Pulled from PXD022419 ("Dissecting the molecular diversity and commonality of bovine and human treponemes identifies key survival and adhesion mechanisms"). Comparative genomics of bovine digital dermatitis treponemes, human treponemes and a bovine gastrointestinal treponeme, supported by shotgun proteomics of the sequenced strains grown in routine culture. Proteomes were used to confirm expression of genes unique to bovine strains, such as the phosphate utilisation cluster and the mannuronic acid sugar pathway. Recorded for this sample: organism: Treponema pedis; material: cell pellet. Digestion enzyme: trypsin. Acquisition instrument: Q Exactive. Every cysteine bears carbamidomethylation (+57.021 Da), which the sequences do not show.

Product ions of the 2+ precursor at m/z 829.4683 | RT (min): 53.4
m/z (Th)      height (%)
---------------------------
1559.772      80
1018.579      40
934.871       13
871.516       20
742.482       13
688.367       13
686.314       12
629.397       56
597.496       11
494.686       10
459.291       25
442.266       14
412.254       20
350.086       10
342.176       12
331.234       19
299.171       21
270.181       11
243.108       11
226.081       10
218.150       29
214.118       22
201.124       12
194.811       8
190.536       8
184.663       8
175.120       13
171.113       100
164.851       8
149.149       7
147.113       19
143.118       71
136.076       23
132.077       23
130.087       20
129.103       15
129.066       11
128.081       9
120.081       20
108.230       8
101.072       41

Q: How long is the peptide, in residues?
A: It has 15 residues.

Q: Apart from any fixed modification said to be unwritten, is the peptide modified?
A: No modifications to list.

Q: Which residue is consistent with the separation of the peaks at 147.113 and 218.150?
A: The spacing of 71.037 matches alanine (A), whose residue mass is 71.037.

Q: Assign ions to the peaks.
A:
147.113 y1 +K
218.150 y2 +A
331.234 y3 +I
459.291 y4 +Q
629.397 y6 +GI
742.482 y7 +L
871.516 y8 +E
171.113 b2 +AV
270.181 b3 +V
129.103 y1-H2O
130.087 y1-NH3
201.124 y2-NH3
442.266 y4-NH3
143.118 a2
214.118 int VN
243.108 int NQ
299.171 int GIQ
342.176 int VNQ
412.254 int LGIQ
101.072 Imm-Q
120.081 Imm-F

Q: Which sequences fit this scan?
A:
1. AVVNQQFELGIQIAK | 0.99

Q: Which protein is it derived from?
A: Fructose-bisphosphate aldolase class 1 (fda, S5ZL84, Treponema pedis), residues 164 to 178.

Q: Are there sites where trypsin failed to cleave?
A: None present.

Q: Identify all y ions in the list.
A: y1, y2, y3, y4, y6, y7 and y8.

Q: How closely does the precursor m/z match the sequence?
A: Computed m/z 829.4672, giving +1.3 ppm error.